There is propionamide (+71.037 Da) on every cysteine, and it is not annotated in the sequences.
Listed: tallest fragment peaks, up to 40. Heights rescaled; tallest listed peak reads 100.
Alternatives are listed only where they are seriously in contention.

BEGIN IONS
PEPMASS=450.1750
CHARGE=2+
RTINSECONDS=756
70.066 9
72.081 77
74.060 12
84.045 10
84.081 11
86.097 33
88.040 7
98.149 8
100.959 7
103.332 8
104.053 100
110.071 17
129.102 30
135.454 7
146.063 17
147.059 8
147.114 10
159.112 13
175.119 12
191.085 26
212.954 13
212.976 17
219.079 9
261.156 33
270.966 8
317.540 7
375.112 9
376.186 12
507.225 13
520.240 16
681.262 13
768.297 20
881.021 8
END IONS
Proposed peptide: MSCMDNK
Match confidence: 99%
Molecular formula: C33H58N10O13S3
Calculated mass: 898.3347 Da
Precursor mass error: +0.8 ppm
Cleavages seen: 6 of 6
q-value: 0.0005
Neutral mass: 898.335 Da
Residues whose order the peaks leave open: none
Fragment assignments:
- immonium K-NH3, 84.081
- immonium D, 88.040
- immonium M, 104.053
- y1-H2O+, 129.102
- y1+, 147.114
- a2+, 191.085
- b2+, 219.079
- y2+, 261.156
- b3-H2O+, 375.112
- y3+, 376.186
- y4+, 507.225
- y5+, 681.262
- y6+, 768.297

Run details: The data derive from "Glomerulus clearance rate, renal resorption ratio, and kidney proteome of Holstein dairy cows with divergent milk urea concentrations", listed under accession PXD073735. The sample was sourced from Bos taurus. Sample conditions: strain: German Holstein; material: kidney cortex and medulla; medium: total mixed ration, 15% crude protein. Proteolysis was carried out with trypsin. Tandem mass spectra were obtained on Q Exactive HF.